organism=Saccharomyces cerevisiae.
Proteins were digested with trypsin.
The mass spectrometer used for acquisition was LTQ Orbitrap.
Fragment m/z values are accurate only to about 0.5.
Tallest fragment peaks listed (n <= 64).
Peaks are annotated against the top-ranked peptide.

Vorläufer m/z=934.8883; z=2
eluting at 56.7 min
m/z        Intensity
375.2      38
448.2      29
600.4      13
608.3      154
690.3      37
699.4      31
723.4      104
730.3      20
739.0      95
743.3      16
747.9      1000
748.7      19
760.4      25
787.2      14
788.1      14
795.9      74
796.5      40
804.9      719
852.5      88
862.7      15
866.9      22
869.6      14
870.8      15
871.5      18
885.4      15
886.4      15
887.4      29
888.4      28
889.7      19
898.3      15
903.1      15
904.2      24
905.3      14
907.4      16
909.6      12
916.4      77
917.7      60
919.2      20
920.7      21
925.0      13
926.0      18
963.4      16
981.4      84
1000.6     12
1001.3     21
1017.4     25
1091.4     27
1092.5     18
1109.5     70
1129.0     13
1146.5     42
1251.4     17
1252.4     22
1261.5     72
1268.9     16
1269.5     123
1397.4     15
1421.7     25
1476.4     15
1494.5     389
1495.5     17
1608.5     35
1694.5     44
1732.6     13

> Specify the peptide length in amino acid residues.
Residues: 14.

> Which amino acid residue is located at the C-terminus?
R = arginine.

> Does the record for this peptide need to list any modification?
Modified: yes (carbamidomethylation on C6, carbamidomethylation on C11 and carbamidomethylation on C12).

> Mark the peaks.
375.2 is b3, 448.2 is y3, 608.3 is y4, 690.3 is y10-18^2, 699.4 is y10^2, 723.4 is y5, 739.0 is y11-18^2, 743.3 is b6-17, 747.9 is y11^2, 760.4 is b6, 795.9 is y12-18^2, 804.9 is y12^2, 852.5 is y6 or y13-18^2, 888.4 is b7, 981.4 is y7, 1017.4 is b8, 1091.4 is y8-18, 1092.5 is y8-18 isotope, 1109.5 is y8, 1146.5 is b9, 1252.4 is y9-17, 1261.5 is b10, 1269.5 is y9, 1421.7 is b11, 1494.5 is y11, 1495.5 is y11 isotope, 1608.5 is y12, 1694.5 is b13

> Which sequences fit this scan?
  FINPQC[Carbamidomethyl]QEEDC[Carbamidomethyl]C[Carbamidomethyl]IR (confidence 0.99)

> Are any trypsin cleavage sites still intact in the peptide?
No, none.

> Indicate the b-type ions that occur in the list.
b3, b6, b7, b8, b9, b10, b11 and b13.